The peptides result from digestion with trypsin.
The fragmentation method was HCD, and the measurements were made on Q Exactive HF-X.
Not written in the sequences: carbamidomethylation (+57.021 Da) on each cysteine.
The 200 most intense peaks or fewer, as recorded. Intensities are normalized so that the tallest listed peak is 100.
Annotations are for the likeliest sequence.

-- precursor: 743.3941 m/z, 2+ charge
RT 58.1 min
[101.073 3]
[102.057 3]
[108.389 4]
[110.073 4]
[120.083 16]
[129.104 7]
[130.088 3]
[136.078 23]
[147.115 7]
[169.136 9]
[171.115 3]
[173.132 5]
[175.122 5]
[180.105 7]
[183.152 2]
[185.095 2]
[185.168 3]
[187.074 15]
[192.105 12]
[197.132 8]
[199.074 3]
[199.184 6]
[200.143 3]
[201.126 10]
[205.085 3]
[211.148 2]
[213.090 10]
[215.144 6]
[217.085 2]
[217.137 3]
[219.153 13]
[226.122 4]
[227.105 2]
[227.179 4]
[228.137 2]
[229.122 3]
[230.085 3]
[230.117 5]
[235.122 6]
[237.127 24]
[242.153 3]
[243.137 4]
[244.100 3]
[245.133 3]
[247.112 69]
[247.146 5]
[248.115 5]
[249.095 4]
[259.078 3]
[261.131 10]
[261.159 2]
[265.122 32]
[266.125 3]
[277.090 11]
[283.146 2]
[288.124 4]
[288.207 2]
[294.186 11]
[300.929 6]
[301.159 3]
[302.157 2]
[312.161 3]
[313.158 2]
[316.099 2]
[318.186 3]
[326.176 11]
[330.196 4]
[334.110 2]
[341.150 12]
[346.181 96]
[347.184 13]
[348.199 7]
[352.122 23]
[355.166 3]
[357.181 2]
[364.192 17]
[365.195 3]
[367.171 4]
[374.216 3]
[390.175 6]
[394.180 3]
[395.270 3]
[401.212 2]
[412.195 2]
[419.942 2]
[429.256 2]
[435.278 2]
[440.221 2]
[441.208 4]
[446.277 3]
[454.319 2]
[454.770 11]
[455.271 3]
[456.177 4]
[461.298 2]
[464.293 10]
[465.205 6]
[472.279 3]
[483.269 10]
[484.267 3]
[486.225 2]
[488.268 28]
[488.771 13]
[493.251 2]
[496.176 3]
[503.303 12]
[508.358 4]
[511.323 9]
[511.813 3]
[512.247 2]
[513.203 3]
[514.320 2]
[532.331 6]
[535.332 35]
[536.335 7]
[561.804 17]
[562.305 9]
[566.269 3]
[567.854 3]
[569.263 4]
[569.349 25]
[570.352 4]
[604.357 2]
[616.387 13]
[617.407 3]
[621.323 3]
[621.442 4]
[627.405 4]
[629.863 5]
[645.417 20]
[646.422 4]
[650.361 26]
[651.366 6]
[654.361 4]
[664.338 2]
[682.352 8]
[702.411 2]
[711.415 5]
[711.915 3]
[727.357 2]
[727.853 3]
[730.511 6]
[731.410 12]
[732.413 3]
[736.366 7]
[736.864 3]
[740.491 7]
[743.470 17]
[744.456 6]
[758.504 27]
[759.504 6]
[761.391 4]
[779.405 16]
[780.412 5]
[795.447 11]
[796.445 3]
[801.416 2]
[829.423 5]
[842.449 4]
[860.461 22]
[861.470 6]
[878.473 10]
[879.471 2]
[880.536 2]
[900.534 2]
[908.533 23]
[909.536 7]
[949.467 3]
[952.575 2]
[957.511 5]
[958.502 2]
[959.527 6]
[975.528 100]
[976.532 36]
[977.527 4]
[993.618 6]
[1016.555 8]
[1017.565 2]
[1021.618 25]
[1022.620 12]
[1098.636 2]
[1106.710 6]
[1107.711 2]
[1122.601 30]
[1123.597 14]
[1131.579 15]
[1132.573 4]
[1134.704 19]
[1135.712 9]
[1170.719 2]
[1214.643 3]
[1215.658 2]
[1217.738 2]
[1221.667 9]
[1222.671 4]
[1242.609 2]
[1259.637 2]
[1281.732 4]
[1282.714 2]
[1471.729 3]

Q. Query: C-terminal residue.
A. Lysine, written K.

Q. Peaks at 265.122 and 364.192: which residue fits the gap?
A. Difference 99.070, in line with valine (V) (residue mass 99.068).

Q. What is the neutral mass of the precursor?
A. The m/z less the proton mass (1.00728), all multiplied by 2, is 1484.774 Da.

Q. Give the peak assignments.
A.
147.12,y1
294.19,y2
464.29,y4
535.33,y5
650.36,y6
779.41,y7
878.47,y8
975.53,y9
488.27,y9^2
1122.60,y10
561.80,y10^2
1221.67,y11
265.12,b2
364.19,b3
129.10,y1-H2O
130.09,y1-NH3
761.39,y7-H2O
860.46,y8-H2O
957.51,y9-H2O
958.50,y9-NH3
247.11,b2-H2O
346.18,b3-H2O
493.25,b4-H2O
237.13,a2
169.14,int PV-CO
171.12,int GI
173.13,int TV-CO
187.07,int N(+0.98)A
197.13,int PV
201.13,int TV
217.14,int FP-CO
219.15,int VF-CO
229.12,int VE
242.15,int AGI
245.13,int FP
247.15,int VF
318.19,int GIF
326.18,int PVE
348.20,int TVF
357.18,int N(+0.98)AGI
441.21,int PVEN(+0.98)
569.26,int PVEN(+0.98)AG
102.06,imm. E
120.08,imm. F
136.08,imm. Y
248.12,b2-H2O M+1
266.13,b2 M+1
347.18,b3-H2O M+1
365.20,b3 M+1
488.77,y9^2 M+1
536.34,y5 M+1
562.31,y10^2 M+1
651.37,y6 M+1
780.41,y7 M+1
861.47,y8-H2O M+1
879.47,y8 M+1
976.53,y9 M+1
977.53,y9 M+2
1123.60,y10 M+1
1222.67,y11 M+1

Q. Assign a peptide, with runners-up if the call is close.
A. YTVFPVEN(+0.98)AGIFK
P(correct): 0.99